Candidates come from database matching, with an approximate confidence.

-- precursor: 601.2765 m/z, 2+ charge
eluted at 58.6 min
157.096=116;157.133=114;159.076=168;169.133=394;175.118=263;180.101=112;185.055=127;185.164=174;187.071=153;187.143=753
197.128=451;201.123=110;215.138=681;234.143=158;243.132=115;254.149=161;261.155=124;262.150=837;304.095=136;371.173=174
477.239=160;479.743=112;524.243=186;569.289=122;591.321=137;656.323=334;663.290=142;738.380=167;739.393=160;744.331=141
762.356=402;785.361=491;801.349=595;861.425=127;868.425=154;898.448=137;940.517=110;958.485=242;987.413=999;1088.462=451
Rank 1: ITGEGGYFDSR (prob. 0.99)
Modifications: none; Formula: C52H76N14O19; Bonds covered: 7 of 10; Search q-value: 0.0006; Precursor neutral mass: 1200.538 Da; Stretches of unproven order: G3-E4, G6-Y7, F8-D9
Fragment annotation: 987.413 [y9] | 262.150 [y2] | 187.143 [a2] | 215.138 [b2] | 801.349 [y7] | 1088.462 [y10] | 197.128 [b2-H2O] | 175.118 [y1] | 524.243 [y4] | 159.076 [TG internal] | 254.149 [b3-H2O] | 187.071 [GE internal] | 744.331 [y6]

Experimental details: The peptides come from proteins digested with trypsin. Run on Q Exactive.